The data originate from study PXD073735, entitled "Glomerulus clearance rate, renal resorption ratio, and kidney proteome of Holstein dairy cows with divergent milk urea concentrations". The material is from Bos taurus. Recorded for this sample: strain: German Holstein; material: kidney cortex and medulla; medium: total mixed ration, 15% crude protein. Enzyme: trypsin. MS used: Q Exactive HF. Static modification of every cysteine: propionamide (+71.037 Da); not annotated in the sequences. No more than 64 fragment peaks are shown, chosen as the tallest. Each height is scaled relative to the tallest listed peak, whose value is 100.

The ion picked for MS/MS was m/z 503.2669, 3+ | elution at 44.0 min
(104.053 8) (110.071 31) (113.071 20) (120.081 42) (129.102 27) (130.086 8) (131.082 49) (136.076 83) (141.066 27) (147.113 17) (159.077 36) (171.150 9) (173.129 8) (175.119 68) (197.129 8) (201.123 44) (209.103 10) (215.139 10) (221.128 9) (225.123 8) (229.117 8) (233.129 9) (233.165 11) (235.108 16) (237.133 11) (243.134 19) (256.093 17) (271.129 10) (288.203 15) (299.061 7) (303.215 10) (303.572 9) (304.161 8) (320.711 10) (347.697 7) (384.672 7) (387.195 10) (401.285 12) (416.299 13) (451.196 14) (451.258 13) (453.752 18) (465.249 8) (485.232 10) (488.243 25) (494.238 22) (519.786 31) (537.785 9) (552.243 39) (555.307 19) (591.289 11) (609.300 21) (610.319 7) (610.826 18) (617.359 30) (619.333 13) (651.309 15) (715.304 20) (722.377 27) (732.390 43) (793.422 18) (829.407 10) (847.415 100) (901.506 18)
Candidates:
1. [+27.9949]-ELQAHGADELLKR (confidence 0.65)
Precursor neutral mass: 1506.779 Da
Peak identities:
  175.119 y1
  303.215 y2
  416.299 y3
  901.506 y8
  451.258 y8 2+
  519.786 y9 2+
  555.307 y10 2+
  619.333 y11 2+
  271.129 b2
  320.711 y5-H2O 2+
  610.826 y11-NH3 2+
  243.134 a2
  110.071 immonium H